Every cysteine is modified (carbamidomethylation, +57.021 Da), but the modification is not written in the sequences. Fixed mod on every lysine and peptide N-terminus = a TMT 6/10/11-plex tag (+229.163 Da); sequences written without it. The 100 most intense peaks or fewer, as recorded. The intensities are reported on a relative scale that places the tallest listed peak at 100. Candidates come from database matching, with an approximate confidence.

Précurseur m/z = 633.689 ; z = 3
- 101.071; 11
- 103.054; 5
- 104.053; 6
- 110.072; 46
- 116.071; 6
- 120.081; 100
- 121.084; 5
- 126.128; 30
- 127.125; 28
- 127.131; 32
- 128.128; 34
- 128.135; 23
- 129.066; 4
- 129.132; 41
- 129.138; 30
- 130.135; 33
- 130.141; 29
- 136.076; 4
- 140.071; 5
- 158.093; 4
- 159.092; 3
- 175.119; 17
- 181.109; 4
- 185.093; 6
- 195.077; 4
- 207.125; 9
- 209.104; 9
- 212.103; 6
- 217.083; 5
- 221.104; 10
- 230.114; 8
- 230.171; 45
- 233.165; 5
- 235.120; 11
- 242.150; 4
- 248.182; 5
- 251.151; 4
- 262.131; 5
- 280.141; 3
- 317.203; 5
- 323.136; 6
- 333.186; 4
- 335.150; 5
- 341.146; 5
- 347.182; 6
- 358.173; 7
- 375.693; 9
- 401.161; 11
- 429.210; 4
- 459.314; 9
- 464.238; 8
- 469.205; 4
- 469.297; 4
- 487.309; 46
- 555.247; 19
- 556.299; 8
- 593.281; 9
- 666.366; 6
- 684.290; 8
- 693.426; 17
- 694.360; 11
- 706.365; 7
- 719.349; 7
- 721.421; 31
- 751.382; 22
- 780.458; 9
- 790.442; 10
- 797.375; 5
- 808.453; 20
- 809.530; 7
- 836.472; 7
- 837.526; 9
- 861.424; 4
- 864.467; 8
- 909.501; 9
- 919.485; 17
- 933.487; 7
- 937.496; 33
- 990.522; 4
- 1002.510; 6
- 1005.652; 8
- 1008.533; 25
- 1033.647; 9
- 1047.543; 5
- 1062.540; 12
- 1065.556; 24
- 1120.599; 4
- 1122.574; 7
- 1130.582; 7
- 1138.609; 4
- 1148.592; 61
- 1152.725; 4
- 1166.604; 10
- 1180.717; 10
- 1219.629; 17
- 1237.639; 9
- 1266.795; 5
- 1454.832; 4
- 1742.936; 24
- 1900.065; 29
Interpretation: SYKPVFWSPSSR [0.99]
Chemical formula: C84[13C]8H137N19[15N]2O22 | Explained intensity: 39% | Bond coverage: 5 of 11 | Protein: Isoleucine--tRNA ligase, mitochondrial (IARS2, Q9NSE4) | Location: 239-250 | Taxon: Homo sapiens | Observed mass: 1898.045 Da
Ions assigned: 120.081 (imm(F)), 121.084 (imm(F) iso1), 126.128 (tag reporter), 127.125 (tag reporter), 127.131 (tag reporter), 128.128 (tag reporter), 128.135 (tag reporter), 129.132 (tag reporter), 129.138 (tag reporter), 130.135 (tag reporter), 130.141 (tag reporter), 136.076 (imm(Y)), 158.093 (y(1)-NH3), 159.092 (imm(W)), 175.119 (y(1)), 230.171 (intact tag), 317.203 (b(1)), 429.210 (y(4)-NH3), 719.349 (y(6)), 809.530 (a(3)), 837.526 (b(3)), 1005.652 (a(5)), 1033.647 (b(5)), 1062.540 (y(9)), 1152.725 (a(6)), 1180.717 (b(6))

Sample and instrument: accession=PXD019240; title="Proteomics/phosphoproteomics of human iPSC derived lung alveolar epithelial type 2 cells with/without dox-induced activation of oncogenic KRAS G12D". Taxon: Homo sapiens. Protein cleavage by trypsin. What were the spectra measured on? Q Exactive HF-X. Peaks come from MaxQuant's processed lists, in which most multiply charged fragments are given as 1+.